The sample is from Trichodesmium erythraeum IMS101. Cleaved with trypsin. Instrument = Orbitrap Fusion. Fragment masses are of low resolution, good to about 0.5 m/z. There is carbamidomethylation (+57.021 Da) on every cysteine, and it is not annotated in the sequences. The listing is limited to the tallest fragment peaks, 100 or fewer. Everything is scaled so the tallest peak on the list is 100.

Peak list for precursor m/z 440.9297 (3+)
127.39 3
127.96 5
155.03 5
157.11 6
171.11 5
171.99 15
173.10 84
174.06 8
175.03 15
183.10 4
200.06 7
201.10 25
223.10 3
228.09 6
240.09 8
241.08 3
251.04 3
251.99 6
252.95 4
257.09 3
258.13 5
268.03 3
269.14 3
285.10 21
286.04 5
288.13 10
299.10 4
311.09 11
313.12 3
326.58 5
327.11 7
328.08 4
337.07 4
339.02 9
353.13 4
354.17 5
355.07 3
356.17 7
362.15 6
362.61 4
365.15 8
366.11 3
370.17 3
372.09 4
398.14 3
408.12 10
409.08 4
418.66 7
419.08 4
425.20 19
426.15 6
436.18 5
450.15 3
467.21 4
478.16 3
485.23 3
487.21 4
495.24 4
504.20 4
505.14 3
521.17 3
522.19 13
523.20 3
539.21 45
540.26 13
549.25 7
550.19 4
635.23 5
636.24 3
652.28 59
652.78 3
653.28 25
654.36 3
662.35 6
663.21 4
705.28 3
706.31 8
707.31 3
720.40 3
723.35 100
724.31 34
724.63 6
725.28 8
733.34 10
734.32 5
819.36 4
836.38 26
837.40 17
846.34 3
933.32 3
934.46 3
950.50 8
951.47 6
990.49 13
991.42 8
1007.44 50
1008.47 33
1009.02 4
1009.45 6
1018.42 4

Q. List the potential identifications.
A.
1. ISIGNLAINHIR 0.99

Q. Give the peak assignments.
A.
173.10,a2
175.03,y1
201.10,b2
288.13,y2
362.15,y6^2+
408.12,y3-NH3
409.08,y3-NH3 13C
418.66,y7^2+
425.20,y3
426.15,y3 13C
485.23,b5
504.20,y9^2+
522.19,y4-NH3
523.20,y4-NH3 13C
539.21,y4
540.26,y4 13C
652.28,y5
723.35,y6
724.31,y6 13C
836.38,y7
837.40,y7 13C
950.50,y8
951.47,y8 13C
990.49,y9-NH3
991.42,y9-NH3 13C
1007.44,y9
1008.47,y9 13C

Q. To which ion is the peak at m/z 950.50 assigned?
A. That peak, m/z 950.50, is y8: the last 8 residues (NLAINHIR), charge 1+.

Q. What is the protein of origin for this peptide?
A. Transglutaminase-like (Tery_1534, Q115K9), residues 546 to 557.